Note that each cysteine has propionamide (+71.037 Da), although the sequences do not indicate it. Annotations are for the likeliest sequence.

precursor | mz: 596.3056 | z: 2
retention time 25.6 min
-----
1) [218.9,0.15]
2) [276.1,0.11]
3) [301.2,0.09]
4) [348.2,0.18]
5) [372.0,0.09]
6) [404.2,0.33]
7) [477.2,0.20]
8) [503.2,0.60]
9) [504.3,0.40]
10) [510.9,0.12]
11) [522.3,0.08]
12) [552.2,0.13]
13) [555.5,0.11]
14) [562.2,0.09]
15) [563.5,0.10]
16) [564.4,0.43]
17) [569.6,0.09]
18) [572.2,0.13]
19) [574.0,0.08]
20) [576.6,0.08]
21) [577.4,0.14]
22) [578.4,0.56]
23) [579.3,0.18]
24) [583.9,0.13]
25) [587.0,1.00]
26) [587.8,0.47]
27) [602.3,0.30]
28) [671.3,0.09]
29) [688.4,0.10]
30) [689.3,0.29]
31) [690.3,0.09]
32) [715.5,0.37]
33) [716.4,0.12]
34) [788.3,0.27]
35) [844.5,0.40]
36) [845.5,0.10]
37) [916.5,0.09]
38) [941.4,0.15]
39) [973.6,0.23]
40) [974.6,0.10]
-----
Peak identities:
218.9 b(2)
276.1 y(2)
348.2 b(3)
404.2 y(3)
477.2 b(4)
503.2 y(4)
562.2 a(5)
572.2 b(5)-H2O
587.0 precursor-H2O 2+
602.3 y(5)
671.3 b(6)-H2O
689.3 b(6)
690.3 b(6) isotope
715.5 y(6)
716.4 y(6) isotope
788.3 b(7)
844.5 y(7)
845.5 y(7) isotope
916.5 b(8)
973.6 y(8)
974.6 y(8) isotope
Candidate: M[Oxidation]AEEIVVQTR
Confidence: 99%
Alternatives: none
Modified residues: oxidation on M1 | Theoretical neutral mass: 1190.5965 Da | Mass error: +0.1 ppm | Matched intensity: 60% | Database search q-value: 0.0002 | Precursor neutral mass: 1190.597 Da

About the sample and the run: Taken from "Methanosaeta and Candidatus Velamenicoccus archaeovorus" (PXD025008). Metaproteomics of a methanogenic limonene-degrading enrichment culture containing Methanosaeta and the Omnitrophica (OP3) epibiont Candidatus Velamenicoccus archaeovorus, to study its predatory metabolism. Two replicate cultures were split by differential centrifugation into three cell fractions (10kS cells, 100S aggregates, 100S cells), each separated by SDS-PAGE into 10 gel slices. The sample: run type: fraction series; organism: Methanosaeta and Candidatus Velamenicoccus archaeovorus (enrichment culture); material: cells; medium: methanogenic medium with limonene as carbon source; extract: 10 000 S pellet (10kS cells); fraction: gel slice 02. Proteins were digested with trypsin. Acquired on LTQ Orbitrap Velos with CID. The fragment scans are low resolution (about ±0.5 m/z).